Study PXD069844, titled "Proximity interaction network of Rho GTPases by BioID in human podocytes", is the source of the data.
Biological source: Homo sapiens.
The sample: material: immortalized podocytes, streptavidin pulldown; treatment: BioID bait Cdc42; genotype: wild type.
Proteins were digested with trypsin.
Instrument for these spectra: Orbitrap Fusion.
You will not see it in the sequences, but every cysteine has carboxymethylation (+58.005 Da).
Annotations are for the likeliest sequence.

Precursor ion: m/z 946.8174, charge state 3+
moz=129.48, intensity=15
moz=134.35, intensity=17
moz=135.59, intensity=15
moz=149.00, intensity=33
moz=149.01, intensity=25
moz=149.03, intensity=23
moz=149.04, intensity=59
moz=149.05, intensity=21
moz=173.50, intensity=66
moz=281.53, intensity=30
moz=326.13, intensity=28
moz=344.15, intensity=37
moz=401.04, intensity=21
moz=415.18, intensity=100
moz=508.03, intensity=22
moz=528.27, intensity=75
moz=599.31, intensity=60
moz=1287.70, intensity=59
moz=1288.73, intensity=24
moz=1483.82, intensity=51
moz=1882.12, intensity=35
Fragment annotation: y12 1287.70; y14 +PV 1483.82; b3 +(fo)-LSD 344.15; b4 +A 415.18; b5 +L 528.27; b6 +A 599.31
Interpretation: (fo)-LSDALAVEDDQVAPVPLNVVETSSSVR
Probability correct: 40%
Runners-up: none found
Measured neutral mass: 2837.430 Da